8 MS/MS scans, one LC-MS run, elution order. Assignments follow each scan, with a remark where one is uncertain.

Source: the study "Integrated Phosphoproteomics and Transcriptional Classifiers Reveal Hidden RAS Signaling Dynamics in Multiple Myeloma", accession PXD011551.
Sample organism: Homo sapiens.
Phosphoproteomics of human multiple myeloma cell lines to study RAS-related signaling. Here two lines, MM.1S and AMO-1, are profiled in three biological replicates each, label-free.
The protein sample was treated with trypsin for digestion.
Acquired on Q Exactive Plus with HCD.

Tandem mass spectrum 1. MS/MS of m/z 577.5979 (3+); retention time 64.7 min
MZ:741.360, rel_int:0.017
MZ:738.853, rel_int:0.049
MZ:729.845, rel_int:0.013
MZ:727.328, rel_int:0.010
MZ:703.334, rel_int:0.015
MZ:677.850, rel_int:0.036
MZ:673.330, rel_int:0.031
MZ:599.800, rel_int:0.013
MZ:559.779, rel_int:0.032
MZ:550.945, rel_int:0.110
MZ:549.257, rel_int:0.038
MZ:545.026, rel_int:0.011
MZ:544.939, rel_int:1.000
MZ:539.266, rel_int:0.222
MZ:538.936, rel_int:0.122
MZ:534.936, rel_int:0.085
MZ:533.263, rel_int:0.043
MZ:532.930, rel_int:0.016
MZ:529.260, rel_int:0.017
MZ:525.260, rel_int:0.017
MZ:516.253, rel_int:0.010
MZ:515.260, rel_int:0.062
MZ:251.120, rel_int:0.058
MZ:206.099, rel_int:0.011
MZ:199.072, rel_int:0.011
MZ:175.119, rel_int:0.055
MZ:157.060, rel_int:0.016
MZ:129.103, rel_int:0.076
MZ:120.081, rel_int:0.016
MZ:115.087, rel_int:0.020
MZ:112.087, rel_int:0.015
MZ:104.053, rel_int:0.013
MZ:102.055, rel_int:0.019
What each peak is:
imm. M	104.053
imm. R-NH3	112.087
imm. F	120.081
y1	175.119
y5-H3PO4	515.260
p-H3PO4 3+	544.939
b5	549.257
b11 2+	559.779
b12-NH3 2+	599.800
y14-H3PO4 2+	673.330
b7	703.334
b15-H3PO4 2+	729.845
y15-H3PO4 2+	738.853
Proposed peptide: RMFGGPGTASRPSSS(ph)R
Estimated probability: 0.30
Runners-up: RMFGGPGTASRPS(ph)SSR (0.20); RMFGGPGTASRPSS(ph)SR (0.20); RMFGGPGTAS(ph)RPSSSR (0.10); none of these (0.20)

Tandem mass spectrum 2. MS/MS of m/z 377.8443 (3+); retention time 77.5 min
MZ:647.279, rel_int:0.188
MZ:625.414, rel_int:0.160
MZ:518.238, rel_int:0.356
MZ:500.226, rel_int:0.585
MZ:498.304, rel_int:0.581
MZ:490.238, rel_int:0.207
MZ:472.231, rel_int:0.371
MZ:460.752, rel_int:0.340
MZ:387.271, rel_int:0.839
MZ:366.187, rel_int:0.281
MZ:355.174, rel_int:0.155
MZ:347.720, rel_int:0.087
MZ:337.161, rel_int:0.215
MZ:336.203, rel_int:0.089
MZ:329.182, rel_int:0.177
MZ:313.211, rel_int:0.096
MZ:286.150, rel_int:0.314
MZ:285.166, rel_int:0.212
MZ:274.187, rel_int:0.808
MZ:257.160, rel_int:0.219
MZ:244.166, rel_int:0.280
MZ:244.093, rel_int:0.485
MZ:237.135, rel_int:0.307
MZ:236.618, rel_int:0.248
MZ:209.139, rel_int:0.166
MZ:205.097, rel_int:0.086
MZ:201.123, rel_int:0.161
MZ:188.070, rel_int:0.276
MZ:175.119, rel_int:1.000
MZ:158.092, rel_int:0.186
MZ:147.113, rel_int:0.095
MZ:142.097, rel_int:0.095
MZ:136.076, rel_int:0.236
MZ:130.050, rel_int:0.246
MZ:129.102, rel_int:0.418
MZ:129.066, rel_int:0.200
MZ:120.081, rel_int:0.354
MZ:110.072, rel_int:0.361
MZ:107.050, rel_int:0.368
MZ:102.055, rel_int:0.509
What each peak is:
a1	102.055
imm. Y	136.076
y1-NH3	158.092
y1	175.119
y2-NH3	257.160
y2	274.187
b2	286.150
b3-H3PO4	355.174
y3	387.271
y4-H2O	498.304
b4-H3PO4	518.238
b5-H3PO4	647.279
Proposed peptide: ERS(ph)YELVR
Estimated probability: 0.99

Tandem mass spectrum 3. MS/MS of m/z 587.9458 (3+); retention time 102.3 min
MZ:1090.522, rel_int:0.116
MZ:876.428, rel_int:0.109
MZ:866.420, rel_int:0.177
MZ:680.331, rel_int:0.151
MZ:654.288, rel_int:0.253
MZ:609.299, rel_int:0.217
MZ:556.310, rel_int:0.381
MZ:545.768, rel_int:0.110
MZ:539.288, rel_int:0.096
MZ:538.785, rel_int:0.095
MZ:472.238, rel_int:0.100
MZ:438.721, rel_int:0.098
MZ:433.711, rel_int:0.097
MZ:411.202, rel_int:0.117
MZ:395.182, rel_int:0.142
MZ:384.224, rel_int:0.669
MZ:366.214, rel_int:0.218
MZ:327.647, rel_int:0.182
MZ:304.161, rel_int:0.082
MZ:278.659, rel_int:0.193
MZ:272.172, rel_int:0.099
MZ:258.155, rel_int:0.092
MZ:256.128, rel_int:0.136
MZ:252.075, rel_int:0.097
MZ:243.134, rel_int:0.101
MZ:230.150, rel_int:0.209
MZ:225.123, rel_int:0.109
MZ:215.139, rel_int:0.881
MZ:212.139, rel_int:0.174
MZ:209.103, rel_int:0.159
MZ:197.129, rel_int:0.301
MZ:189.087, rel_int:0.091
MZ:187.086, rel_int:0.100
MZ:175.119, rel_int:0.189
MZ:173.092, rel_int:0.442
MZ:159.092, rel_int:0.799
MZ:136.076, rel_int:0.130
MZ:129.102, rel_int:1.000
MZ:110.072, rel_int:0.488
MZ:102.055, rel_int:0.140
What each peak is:
a1	102.055
imm. H	110.072
imm. W	159.092
y2-H3PO4	173.092
int. AH	209.103
int. TK-H2O	212.139
a2	215.139
b2-H2O	225.123
int. TK	230.150
b2	243.134
int. PGT	256.128
y6-H3PO4 2+	278.659
y6 2+	327.647
int. PGTK	384.224
int. WAH	395.182
b3-H2O	411.202
b7-H2O 2+	438.721
int. KEVD	472.238
b9-H2O 2+	545.768
y6-H3PO4	556.310
y6	654.288
b7-H2O	876.428
b9-H2O	1090.522
Proposed peptide: ELWAHKEVDPGTKT(ph)A
Estimated probability: 0.40
Runners-up: ELWAHKEVDPGT(ph)KTA (0.20); none of these (0.40)

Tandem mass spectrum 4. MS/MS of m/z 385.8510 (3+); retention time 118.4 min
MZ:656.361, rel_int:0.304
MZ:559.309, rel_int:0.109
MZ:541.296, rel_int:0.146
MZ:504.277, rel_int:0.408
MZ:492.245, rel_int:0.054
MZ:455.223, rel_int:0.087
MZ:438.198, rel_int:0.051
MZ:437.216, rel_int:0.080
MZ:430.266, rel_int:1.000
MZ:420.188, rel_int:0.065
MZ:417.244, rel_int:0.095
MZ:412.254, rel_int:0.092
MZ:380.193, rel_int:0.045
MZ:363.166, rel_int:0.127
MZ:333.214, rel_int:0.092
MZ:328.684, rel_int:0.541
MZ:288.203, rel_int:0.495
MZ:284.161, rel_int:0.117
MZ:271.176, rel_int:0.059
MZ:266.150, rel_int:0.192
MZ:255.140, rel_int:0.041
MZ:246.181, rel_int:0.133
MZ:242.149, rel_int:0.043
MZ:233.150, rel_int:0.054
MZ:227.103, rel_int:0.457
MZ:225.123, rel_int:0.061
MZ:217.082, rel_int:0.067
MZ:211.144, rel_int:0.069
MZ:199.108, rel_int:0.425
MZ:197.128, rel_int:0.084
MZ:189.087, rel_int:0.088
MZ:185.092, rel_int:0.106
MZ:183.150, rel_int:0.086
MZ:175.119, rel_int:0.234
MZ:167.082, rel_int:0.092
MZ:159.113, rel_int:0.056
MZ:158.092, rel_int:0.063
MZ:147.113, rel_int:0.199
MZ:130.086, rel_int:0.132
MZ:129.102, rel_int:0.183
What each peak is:
y1-NH3	158.092
y1	175.119
b2-NH3	225.123
b2	242.149
y2-NH3	271.176
y2	288.203
y3	417.244
b5-H3PO4	455.223
y4	504.277
Proposed peptide: QLSS(ph)GVSEIR
Estimated probability: 0.65
Runners-up: QLS(ph)SGVSEIR (0.35)

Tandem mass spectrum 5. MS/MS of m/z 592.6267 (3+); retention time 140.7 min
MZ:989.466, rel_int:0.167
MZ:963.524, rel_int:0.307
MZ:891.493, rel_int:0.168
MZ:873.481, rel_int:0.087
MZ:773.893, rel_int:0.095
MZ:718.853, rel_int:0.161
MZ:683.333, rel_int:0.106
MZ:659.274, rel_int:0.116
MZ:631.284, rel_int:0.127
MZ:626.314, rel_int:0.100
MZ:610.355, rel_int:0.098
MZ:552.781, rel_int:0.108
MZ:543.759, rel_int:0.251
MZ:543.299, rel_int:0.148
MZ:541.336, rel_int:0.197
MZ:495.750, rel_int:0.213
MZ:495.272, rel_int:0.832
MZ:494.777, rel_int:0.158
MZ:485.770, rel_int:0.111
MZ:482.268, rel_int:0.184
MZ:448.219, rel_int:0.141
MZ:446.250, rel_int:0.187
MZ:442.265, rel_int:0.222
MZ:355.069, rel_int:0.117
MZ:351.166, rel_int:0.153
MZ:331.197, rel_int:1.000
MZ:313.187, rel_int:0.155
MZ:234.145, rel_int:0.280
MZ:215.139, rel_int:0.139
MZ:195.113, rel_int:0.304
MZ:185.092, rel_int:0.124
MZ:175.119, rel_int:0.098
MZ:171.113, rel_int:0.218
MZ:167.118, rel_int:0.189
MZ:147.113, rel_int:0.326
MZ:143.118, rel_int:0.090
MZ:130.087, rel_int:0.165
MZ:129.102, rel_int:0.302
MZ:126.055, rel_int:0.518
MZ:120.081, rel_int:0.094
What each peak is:
y1-H2O	129.102
y1-NH3	130.087
a2	143.118
y1	147.113
b2	171.113
y4	442.265
y9 2+	482.268
y9	963.524
Proposed peptide: LGSS(ph)STSIPHLSSPPTK
Estimated probability: 0.20
Runners-up: LGSSS(ph)TSIPHLSSPPTK (0.20); LGS(ph)SSTSIPHLSSPPTK (0.20); LGSSSTS(ph)IPHLSSPPTK (0.15); none of these (0.25)

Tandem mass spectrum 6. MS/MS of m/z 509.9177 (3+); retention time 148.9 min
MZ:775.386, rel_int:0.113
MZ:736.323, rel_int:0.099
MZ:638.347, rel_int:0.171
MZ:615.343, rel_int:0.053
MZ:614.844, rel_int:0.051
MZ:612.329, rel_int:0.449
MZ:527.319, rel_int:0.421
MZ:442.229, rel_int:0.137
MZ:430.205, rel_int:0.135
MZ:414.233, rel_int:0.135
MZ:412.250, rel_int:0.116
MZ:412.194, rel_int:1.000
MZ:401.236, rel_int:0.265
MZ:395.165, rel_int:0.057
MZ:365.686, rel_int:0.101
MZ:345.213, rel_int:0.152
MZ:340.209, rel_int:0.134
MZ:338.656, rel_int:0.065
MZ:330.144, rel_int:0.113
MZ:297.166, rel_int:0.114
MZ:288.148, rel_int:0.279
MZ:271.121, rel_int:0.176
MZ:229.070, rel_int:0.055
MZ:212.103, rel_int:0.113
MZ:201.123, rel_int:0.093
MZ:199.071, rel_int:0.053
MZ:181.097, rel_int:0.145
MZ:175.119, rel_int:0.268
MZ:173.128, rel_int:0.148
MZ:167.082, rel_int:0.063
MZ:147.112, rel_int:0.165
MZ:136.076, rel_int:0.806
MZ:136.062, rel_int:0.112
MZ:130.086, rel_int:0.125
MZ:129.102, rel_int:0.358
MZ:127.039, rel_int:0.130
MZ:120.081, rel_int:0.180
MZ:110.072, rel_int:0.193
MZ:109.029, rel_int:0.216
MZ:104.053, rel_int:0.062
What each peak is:
imm. M	104.053
y1-H2O	129.102
y1-NH3	130.086
imm. Y	136.076
y1	147.112
b3 2+	201.123
int. PN	212.103
b2-NH3	271.121
b2	288.148
y3	345.213
b3	401.236
y4-H3PO4	414.233
y5-H3PO4	527.319
b5	612.329
y6-NH3	736.323
b6	775.386
Proposed peptide: MRIPNYQLS(ph)PTK
Estimated probability: 0.99

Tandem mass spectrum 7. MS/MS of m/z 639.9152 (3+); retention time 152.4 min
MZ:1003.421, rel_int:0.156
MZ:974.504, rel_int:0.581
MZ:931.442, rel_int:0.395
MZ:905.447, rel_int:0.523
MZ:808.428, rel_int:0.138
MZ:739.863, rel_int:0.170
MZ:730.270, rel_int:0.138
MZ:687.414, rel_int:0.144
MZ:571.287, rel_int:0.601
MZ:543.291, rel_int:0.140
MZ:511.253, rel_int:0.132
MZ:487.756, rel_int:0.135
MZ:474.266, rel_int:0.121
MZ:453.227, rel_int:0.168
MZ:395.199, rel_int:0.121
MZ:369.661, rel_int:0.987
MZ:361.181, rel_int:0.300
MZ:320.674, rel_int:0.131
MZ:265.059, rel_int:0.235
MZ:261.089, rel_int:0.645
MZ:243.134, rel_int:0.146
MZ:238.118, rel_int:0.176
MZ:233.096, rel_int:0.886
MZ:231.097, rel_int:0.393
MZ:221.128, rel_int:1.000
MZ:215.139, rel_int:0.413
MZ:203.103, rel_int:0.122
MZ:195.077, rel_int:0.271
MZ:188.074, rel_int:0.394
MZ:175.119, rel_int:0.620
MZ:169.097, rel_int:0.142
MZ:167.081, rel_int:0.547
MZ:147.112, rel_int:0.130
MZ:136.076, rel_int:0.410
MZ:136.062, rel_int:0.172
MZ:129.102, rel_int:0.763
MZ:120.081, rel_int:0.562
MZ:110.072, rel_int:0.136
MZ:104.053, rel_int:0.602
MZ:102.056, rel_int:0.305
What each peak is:
imm. E	102.056
imm. M	104.053
y1	175.119
a2	233.096
b2	261.089
y6-H3PO4 2+	320.674
y3	361.181
y6 2+	369.661
y4	474.266
y5-H3PO4	543.291
b7-H2O	730.270
y8-H3PO4	808.428
Proposed peptide: METEADAPS(ph)PAPS(ph)LGER
Estimated probability: 0.75
Runners-up: MET(ph)EADAPSPAPS(ph)LGER (0.10)

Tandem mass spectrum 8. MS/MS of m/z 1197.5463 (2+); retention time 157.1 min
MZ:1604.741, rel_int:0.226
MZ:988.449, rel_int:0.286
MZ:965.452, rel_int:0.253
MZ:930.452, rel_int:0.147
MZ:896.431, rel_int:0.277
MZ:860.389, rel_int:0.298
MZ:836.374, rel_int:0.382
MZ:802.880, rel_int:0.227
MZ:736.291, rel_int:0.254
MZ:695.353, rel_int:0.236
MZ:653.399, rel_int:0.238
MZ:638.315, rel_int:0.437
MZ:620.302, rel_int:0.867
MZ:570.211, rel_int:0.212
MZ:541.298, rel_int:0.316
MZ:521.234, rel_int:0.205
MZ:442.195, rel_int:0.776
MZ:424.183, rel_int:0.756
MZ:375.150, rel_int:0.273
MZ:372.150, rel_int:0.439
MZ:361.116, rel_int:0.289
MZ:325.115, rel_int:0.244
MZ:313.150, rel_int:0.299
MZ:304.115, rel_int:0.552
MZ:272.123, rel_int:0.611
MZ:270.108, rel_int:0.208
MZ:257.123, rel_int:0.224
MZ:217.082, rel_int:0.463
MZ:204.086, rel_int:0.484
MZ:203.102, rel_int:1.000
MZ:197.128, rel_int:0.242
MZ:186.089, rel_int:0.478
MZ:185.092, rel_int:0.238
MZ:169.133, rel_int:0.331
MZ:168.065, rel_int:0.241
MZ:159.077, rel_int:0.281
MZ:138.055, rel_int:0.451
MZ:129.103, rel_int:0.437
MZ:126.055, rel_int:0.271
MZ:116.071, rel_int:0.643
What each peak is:
y1	116.071
a2	129.103
y2-H2O	185.092
y2	203.102
int. ANA	257.123
b3	272.123
int. SES	304.115
int. DANA	372.150
int. ASES	375.150
b5-H3PO4	442.195
int. PVSEK	541.298
b7-H3PO4	638.315
b7	736.291
b16 2+	802.880
b17 2+	860.389
b20 2+	988.449
b16	1604.741
Proposed peptide: VGDST(ph)PVSEKPVSAAVDANASESP
Estimated probability: 0.55
Runners-up: VGDS(ph)TPVSEKPVSAAVDANASESP (0.30); none of these (0.15)